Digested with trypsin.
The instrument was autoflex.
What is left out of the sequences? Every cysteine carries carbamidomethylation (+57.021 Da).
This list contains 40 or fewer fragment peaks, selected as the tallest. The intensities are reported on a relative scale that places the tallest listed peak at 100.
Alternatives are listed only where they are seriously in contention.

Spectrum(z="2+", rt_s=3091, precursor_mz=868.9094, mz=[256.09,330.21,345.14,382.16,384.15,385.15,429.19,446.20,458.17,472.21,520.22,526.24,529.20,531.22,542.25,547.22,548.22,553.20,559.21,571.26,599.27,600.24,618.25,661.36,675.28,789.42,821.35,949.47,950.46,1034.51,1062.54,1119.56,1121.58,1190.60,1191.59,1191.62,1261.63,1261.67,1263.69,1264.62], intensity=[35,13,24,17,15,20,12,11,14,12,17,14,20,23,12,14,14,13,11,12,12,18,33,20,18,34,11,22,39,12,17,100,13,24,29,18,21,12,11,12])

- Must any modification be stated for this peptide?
  No modification to report.

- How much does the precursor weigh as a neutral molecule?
  Neutral mass: 1735.804 Da; formula: (m/z − 1.00728) × 2.

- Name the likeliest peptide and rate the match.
  * GSEAMAAGLCAGQCILK	almost certain

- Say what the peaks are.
  661.36: y5; 789.42: y7; 1062.54: y9; 1119.56: y10; 1190.60: y11; 1261.63: y12; 345.14: b4; 547.22: b6; 618.25: b7; 256.09: b3-H2O; 458.17: b5-H2O; 529.20: b6-H2O; 600.24: b7-H2O

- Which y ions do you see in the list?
  y5, y7, y9, y10, y11 and y12.

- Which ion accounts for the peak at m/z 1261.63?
  m/z 1261.63 is labelled y12, which refers to the last 12 residues (AAGLCAGQCILK), charge 1+.